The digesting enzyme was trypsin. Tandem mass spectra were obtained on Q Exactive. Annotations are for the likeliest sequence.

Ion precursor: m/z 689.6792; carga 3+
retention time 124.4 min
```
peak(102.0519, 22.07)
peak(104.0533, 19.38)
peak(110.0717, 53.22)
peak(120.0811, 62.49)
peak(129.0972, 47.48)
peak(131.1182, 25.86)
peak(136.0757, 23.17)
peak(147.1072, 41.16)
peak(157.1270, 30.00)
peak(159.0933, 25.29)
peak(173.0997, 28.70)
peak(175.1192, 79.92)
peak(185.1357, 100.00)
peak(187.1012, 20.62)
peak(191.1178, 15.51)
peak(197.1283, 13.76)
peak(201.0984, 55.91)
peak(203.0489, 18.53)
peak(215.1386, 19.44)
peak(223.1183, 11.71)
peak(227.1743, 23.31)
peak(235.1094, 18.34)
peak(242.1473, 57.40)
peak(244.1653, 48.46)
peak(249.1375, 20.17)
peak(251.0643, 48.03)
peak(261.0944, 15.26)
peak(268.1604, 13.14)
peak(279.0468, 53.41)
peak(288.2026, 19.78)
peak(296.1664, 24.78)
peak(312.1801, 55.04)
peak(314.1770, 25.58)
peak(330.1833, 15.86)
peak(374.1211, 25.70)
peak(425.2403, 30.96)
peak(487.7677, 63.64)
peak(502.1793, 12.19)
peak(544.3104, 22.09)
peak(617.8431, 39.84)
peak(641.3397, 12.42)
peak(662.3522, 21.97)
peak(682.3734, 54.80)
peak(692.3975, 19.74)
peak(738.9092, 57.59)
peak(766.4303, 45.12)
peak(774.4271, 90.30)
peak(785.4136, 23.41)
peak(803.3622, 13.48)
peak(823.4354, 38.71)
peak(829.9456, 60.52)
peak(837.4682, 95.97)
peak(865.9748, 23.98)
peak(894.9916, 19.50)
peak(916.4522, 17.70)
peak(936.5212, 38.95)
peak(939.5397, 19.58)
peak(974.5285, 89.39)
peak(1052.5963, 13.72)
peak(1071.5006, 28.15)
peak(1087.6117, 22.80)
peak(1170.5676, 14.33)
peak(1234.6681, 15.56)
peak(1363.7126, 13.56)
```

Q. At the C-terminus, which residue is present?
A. R, arginine.

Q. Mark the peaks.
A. {"175.1192": "y1", "312.1801": "y2", "766.4303": "y6", "837.4682": "y7", "974.5285": "y8", "487.7677": "y8(2+)", "1087.6117": "y9", "544.3104": "y9(2+)", "617.8431": "y10(2+)", "1363.7126": "y11", "738.9092": "y12(2+)", "774.4271": "y13(2+)", "894.9916": "y15(2+)", "279.0468": "b2", "829.9456": "y14-NH3(2+)", "374.1211": "b3-H2O", "502.1793": "b4-H2O", "110.0717": "imm. H", "120.0811": "imm. F"}

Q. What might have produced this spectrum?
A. EC(+45.99)LQALEFLHANQVIHR
Chance of being right: 99%

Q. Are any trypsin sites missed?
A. None.

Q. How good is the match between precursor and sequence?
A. Error -1.6 ppm vs. calculated m/z 689.6803.

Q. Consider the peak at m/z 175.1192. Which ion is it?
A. m/z 175.1192 is identified as y1, representing the last residue (R), charge 1+.